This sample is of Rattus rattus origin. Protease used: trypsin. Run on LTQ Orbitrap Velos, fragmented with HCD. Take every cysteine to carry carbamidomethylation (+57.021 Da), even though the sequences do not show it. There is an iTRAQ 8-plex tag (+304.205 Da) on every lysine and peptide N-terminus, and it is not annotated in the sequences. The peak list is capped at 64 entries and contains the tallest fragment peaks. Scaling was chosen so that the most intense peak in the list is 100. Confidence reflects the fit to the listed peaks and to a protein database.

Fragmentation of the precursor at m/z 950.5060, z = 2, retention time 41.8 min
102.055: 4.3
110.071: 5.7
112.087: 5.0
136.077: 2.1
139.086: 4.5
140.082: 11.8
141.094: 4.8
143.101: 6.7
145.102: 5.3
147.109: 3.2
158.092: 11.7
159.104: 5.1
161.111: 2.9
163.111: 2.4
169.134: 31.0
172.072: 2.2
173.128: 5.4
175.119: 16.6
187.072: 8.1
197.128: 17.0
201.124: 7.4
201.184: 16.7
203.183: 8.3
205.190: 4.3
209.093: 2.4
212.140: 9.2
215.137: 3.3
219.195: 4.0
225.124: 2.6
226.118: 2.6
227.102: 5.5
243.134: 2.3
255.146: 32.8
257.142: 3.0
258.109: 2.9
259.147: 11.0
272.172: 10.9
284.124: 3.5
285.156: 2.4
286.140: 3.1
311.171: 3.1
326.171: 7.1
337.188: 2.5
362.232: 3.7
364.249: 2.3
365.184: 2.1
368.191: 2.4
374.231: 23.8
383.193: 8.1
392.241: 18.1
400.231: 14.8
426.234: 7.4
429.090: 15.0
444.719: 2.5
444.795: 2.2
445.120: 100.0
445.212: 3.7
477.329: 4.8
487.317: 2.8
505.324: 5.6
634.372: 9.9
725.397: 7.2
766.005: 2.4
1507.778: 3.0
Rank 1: SLELNGAGEPVEGAPR (probable, 90%)
Modified residues: only the fixed ones; Chemical formula: C74[13C]7H134N23[15N]O28; Theoretical neutral mass: 1899.0005 Da; Share of listed intensity explained: 31%; Stretches of unproven order: L2-E3, L4-E9, P10-E12, G13-A14
Peak identities: 102.055 [imm. E] | 112.087 [imm. R-NH3] | 158.092 [y1-NH3] | 175.119 [y1] | 226.118 [GAP internal] | 255.146 [y2-NH3] | 258.109 [AGE internal] | 272.172 [y2] | 284.124 [GEP internal] | 285.156 [LNG internal] | 286.140 [VEG internal] | 326.171 [EPV internal] | 364.249 [a1] | 383.193 [GEPV internal] | 392.241 [b1] | 400.231 [y4] | 477.329 [a2] | 487.317 [b2-H2O] | 634.372 [b3] | 725.397 [y7]